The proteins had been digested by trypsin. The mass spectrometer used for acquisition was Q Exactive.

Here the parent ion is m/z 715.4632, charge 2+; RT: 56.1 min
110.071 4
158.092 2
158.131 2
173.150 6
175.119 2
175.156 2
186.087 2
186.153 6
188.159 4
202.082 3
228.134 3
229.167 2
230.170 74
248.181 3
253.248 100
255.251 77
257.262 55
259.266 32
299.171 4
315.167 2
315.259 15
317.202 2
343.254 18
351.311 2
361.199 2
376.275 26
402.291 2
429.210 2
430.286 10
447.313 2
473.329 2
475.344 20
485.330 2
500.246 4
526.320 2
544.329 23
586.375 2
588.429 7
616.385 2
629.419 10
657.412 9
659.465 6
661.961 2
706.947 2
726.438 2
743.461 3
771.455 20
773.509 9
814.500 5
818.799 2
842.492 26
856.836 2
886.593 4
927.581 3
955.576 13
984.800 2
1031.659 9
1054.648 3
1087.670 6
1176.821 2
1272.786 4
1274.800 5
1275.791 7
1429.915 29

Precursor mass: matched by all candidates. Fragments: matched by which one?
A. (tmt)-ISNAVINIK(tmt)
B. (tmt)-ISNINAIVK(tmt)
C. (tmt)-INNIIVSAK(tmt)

Best fit: B

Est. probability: 0.99
Labelled peaks:
230.170 → tag ion
299.171 → INA internal
315.167 → SNI internal
315.259 → a1
343.254 → b1
376.275 → y1
402.291 → a2
429.210 → SNIN internal
430.286 → b2
475.344 → y2
526.320 → b3-H2O
544.329 → b3
588.429 → y3
629.419 → a4
657.412 → b4
659.465 → y4
706.947 → precursor-NH3²⁺
743.461 → a5
771.455 → b5
773.509 → y5
814.500 → a6
842.492 → b6
886.593 → y6
927.581 → a7
955.576 → b7
1054.648 → b8
1087.670 → y8
1429.915 → precursor